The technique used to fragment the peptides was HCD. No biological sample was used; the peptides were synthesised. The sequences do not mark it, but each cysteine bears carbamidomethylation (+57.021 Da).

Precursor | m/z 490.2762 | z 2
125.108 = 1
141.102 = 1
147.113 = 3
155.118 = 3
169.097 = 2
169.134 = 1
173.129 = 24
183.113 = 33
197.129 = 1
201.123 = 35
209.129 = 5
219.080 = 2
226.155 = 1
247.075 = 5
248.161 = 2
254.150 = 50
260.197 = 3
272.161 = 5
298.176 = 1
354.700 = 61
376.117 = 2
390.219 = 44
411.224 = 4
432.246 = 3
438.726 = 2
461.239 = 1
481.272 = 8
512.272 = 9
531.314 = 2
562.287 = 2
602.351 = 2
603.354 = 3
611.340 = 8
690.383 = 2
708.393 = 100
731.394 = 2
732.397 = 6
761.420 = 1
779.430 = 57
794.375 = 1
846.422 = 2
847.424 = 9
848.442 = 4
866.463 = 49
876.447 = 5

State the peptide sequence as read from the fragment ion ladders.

The precursor ion at m/z 490.2762 carries charge 2+, so its neutral mass is 978.538 Da.

Reading from the C-terminal end, the y series starts at water plus a proton (19.018):
y1 147.113: +128.095 = K
y2 248.161: +101.048 = T
y3 411.224: +163.063 = Y
y4 512.272: +101.048 = T
y5 611.340: +99.068 = V
y6 708.393: +97.053 = P
y7 779.430: +71.037 = A
y8 866.463: +87.033 = S
Last y ion to whole peptide (MH+): 113.08 = L/I

The b series is read from the N-terminus and starts from a proton (1.007):
b2 201.123: +200.116 = perhaps L/I + S, or T + V (order unknown)
b3 272.161: +71.038 = A
b? 732.397: +460.236 = a gap that this step does not resolve
From: last b ion; to: whole peptide (MH+ - H2O); difference: 229.14 = perhaps K + T (order unknown)

LSAPVTYTK matches; calculated mass 978.539 Da. Telling L from I takes more than these masses.

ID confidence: 99%
Marked peaks:
141.102 internal AP-CO
147.113 y1
169.097 internal AP
169.134 internal PV-CO
173.129 a2
183.113 b2-H2O
197.129 internal PV
201.123 b2
248.161 y2
254.150 b3-H2O
272.161 b3
298.176 internal PVT
354.700 y6(2+)
390.219 y7(2+)
411.224 y3
461.239 internal PVTY
481.272 precursor-H2O(2+)
512.272 y4
562.287 internal PVTYT
611.340 y5
690.383 y6-H2O
708.393 y6
732.397 b7
761.420 y7-H2O
779.430 y7
866.463 y8